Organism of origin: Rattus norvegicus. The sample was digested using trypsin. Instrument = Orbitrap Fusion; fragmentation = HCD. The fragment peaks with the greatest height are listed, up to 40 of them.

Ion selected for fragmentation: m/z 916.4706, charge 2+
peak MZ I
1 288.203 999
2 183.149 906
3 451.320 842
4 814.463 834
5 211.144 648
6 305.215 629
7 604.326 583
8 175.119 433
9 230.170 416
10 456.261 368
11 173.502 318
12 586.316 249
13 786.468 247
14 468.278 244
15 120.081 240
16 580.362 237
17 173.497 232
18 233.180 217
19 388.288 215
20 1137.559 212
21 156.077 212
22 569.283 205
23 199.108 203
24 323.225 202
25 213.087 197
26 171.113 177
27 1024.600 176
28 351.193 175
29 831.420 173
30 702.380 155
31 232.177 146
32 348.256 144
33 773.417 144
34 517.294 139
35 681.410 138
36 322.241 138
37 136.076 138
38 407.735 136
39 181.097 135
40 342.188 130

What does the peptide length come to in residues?
Peptide length = 13 residues.

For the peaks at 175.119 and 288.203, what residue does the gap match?
The observed gap, 113.084, agrees with the residue mass of leucine or isoleucine (L/I), 113.084.

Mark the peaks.
175.119	y1
288.203	y2
773.417	y7
468.278	b1
702.380	b3
831.420	b4
136.076	immonium Y
305.215	whole tag

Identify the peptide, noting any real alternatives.
[TMTpro]-YYAEVEAGIEDLR - 0.99

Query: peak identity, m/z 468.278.
m/z 468.278 corresponds to b1, i.e. the first residue (Y), charge 1+.

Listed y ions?
y1, y2 and y7.